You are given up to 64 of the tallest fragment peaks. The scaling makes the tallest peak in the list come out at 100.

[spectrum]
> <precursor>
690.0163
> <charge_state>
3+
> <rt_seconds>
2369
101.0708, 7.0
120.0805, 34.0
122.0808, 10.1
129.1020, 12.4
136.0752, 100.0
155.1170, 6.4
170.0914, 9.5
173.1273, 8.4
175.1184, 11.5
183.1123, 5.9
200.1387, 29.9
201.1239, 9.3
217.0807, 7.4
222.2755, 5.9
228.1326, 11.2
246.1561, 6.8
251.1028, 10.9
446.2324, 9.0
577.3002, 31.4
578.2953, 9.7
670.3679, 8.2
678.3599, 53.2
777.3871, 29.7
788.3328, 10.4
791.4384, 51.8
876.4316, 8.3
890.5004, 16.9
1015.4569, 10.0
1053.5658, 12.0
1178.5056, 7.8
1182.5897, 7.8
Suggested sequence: NLSSEQEVQYVLTGTMLR
Confidence: probable, 90%
PTMs: none; Formula: C88H146N24O31S; Calculated monoisotopic mass: 2067.0307 Da; Error: -1.7 ppm; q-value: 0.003; Source protein: FlgO domain-containing protein (VC_2207, Q9KQ00); Residues: 139-156; Taxon: Vibrio cholerae; Order not shown by the fragments: N1-L2, S3-E7, V8-Q9, G14-L17
Marked peaks:
136.0752  immonium Y
678.3599  y6
791.4384  y7
577.3002  y5
200.1387  a2
890.5004  y8
1053.5658  y9
175.1184  y1
228.1326  b2
788.3328  b7
1015.4569  b9
1178.5056  b10
217.0807  int SE
101.0708  immonium Q

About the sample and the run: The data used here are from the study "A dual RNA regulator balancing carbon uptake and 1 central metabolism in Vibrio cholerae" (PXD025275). Organism of origin: Vibrio cholerae O1 biovar El Tor str. N16961. Conditions of this sample: material: cell lysate immunoprecipitate; genotype: wild type with empty vector control; treatment: anti-FLAG pull-down; medium: LB; time: mid-log phase. Cleaved with trypsin. Fragment spectra were generated by HCD and measured on Q Exactive Plus.